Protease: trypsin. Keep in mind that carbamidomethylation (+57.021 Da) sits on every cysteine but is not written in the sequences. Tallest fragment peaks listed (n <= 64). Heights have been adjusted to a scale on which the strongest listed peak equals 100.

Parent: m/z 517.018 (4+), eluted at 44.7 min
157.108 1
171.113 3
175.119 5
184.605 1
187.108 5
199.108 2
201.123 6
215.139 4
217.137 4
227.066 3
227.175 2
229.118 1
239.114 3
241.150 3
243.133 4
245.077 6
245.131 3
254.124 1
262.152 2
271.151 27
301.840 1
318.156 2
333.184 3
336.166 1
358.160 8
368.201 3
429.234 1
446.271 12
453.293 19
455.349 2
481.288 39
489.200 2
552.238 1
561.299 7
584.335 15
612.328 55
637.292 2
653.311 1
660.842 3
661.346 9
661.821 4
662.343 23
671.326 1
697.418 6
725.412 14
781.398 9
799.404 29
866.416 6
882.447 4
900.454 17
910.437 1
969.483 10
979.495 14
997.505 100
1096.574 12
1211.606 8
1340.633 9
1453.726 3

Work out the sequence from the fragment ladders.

Precursor m/z 517.018, charge 4+, neutral mass 2064.043 Da.

y series, reading in from the C-terminus, initial value water plus a proton (19.018):
y1 175.119: +156.101 = R
y2 262.152: +87.033 = S
y3 333.184: +71.032 = A
y4 446.271: +113.087 = L/I
y5 561.299: +115.028 = D
y6 662.343: +101.044 = T
y7 799.404: +137.061 = H
y8 900.454: +101.050 = T
y9 997.505: +97.051 = P
y10 1096.574: +99.069 = V
y11 1211.606: +115.032 = D
y12 1340.633: +129.027 = E
y13 1453.726: +113.093 = L/I
How far from the last y ion to MH+? 611.32 = unidentified residues

From the N-terminus, the b series, with one proton (1.007) as its origin:
b2 271.151: +270.144 = a gap that could be N + R
b3 368.201: +97.050 = P
b4 481.288: +113.087 = L/I
b5 612.328: +131.040 = M
b6 725.412: +113.084 = L/I
b8 969.483: +244.071 = a gap that could be D + E, or M(+15.99) + P

Reading, N- to C-terminus: (270.144 Da)PLMLEDVPTHTDLASR (unresolved stretches are given as masses). Mass does not tell L from I, so L stands for either.

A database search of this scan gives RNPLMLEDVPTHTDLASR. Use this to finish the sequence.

270.144 Da is RN, whose residues add up to 270.144.
Calculated mass 2064.042 Da; observed 2064.043 Da.

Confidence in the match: 99%
Interpreted peaks:
y1: 175.119
y2: 262.152
y3: 333.184
y4: 446.271
y5: 561.299
y6: 662.343
y7: 799.404
y8: 900.454
y9: 997.505
y10: 1096.574
y11: 1211.606
y12: 1340.633
y13: 1453.726
b2: 271.151
b3: 368.201
b3^2: 184.605
b4: 481.288
b4^2: 241.150
b5: 612.328
b6: 725.412
b8: 969.483
y1-H2O: 157.108
y7-H2O: 781.398
y8-H2O: 882.447
y9-H2O: 979.495
y12-H2O^2: 661.821
b2-NH3: 254.124
a4: 453.293
a5: 584.335
a6: 697.418
int. PT-CO: 171.113
int. PT: 199.108
int. DL-CO: 201.123
int. LE-CO: 215.139
int. LM-CO: 217.137
int. ED-H2O: 227.066
int. DL: 229.118
int. TH: 239.114
int. LE: 243.133
int. ED: 245.077
int. LM: 245.131
int. PTH-H2O: 318.156
int. PTH: 336.166
int. LED: 358.160
int. MLED: 489.200
int. PTHTD: 552.238